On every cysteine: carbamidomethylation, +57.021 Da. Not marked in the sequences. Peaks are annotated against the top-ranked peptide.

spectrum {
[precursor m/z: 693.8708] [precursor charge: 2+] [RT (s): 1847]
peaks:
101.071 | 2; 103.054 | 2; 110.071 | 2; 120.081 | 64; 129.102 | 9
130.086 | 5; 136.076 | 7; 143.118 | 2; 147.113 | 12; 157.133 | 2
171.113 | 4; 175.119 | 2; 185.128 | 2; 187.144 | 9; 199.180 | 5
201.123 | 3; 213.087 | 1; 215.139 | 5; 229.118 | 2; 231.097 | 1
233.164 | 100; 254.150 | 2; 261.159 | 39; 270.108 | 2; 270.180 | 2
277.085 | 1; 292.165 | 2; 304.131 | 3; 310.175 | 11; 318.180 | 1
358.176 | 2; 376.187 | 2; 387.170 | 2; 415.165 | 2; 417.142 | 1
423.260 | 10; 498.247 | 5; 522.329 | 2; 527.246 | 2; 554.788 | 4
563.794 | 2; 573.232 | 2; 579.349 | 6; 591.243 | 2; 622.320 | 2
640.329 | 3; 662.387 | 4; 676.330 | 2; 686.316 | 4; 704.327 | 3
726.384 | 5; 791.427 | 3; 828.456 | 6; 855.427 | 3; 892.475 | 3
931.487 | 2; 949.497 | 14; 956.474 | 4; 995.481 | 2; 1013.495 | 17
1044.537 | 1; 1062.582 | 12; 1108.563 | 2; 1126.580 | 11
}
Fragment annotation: y1 at 147.113 | y2 at 310.175 | y3 at 423.260 | y4 at 522.329 | y5 at 579.349 | y6 at 726.384 | y7 at 855.427 | y8 at 956.474 | y9 at 1013.495 | y10 at 1126.580 | y10^2 at 563.794 | b2 at 261.159 | y1-H2O at 129.102 | y1-NH3 at 130.086 | y2-H2O at 292.165 | y6-CH4SO at 662.387 | y7-CH4SO at 791.427 | y8-CH4SO at 892.475 | y9-CH4SO at 949.497 | y9-H2O at 995.481 | y9-H2O^2 at 498.247 | y10-CH4SO at 1062.582 | y10-H2O at 1108.563 | y10-H2O^2 at 554.788 | a2 at 233.164 | int(IG-CO) at 143.118 | int(IG) at 171.113 | int(TE-H2O) at 213.087 | int(TE) at 231.097 | int(GVL) at 270.180 | int(EM(ox)) at 277.085 | int(M(ox)GV) at 304.131 | immonium F at 120.081 | immonium Y at 136.076
Top candidate: FIIGTEM(ox)GVLYK
Chance of being right: 0.99
PTMs: oxidation on M7
Formula: C65H103N13O18S
Monoisotopic mass: 1385.7265 Da
Share of listed intensity explained: 82%
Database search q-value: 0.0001
Source protein: Quinolinate synthase (nadA, A3DHX9)
Protein positions: 231-242
Taxon: Acetivibrio thermocellus
Stretches of unproven order: F1-I2

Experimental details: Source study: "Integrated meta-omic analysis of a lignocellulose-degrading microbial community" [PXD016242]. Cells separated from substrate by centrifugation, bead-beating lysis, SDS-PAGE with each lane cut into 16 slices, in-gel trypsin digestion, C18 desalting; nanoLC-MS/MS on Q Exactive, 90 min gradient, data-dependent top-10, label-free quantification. Experimental condition: organism: SEM1b microbial consortium (Ruminiclostridium thermocellum, Coprothermobacter proteolyticus, Methanothermobacter thermautotrophicus and others); material: cells from culture; medium: spruce cellulose medium; time: 13 h. Cleaved with trypsin. Which instrument and fragmentation? Q Exactive and HCD.